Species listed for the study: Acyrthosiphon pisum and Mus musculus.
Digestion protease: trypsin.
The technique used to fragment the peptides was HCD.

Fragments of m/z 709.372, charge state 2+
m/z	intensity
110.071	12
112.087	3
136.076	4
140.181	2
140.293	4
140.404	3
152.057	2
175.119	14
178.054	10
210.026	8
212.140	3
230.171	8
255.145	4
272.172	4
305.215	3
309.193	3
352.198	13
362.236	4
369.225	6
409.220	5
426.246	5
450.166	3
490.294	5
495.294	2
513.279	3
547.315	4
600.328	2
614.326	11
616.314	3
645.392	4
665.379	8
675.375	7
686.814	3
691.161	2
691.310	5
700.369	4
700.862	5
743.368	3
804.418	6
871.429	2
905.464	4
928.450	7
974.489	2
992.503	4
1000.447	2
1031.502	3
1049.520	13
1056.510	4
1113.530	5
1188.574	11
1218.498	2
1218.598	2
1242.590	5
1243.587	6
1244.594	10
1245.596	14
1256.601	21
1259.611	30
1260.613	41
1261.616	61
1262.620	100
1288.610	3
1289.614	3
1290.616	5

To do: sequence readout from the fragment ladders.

From precursor m/z 709.372 and charge 2+, the neutral mass comes to 1416.729 Da.

y series, read from the C-terminus, beginning at water plus a proton (19.018):
y1 175.119: +156.101 = R
y2 272.172: +97.053 = P
y3 369.225: +97.053 = P
y4 426.246: +57.021 = G
y5 513.279: +87.033 = S
y6 614.326: +101.047 = T
y7 743.368: +129.042 = E
y8 871.429: +128.061 = Q
y9 928.450: +57.021 = G
y10 1056.510: +128.060 = Q
Intact peptide (MH+) less the final y ion: 361.23 = G with the terminal +304.21

The b series is read from the N-terminus and starts from a proton (1.007):
b1 362.236: +361.229 = G with the terminal +304.21
b2 490.294: +128.058 = Q
b3 547.315: +57.021 = G
b4 675.375: +128.060 = Q
b5 804.418: +129.043 = E
b6 905.464: +101.046 = T
b7 992.503: +87.039 = S
b8 1049.520: +57.017 = G
Final b -> MH+ less water: 350.21 = a gap (residues unknown)

Peptide: (tmtpro)-GQGQETSGPPR | calculated mass: 1416.728 Da.

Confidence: secure
Fragment matches:
| m/z | ion |
|---|---|
| 112.09 | R-NH3 immonium |
| 175.12 | y1 |
| 255.15 | y2-NH3 |
| 272.17 | y2 |
| 305.22 | whole tag |
| 352.20 | y3-NH3 |
| 362.24 | b1 |
| 369.23 | y3 |
| 409.22 | y4-NH3 |
| 426.25 | y4 |
| 490.29 | b2 |
| 513.28 | y5 |
| 547.32 | b3 |
| 614.33 | y6 |
| 675.38 | b4 |
| 700.37 | precursor-H2O 2+ |
| 700.86 | precursor-NH3 2+ |
| 743.37 | y7 |
| 804.42 | b5 |
| 871.43 | y8 |
| 905.46 | b6 |
| 928.45 | y9 |
| 974.49 | b7-H2O |
| 992.50 | b7 |
| 1031.50 | b8-H2O |
| 1049.52 | b8 |
| 1056.51 | y10 |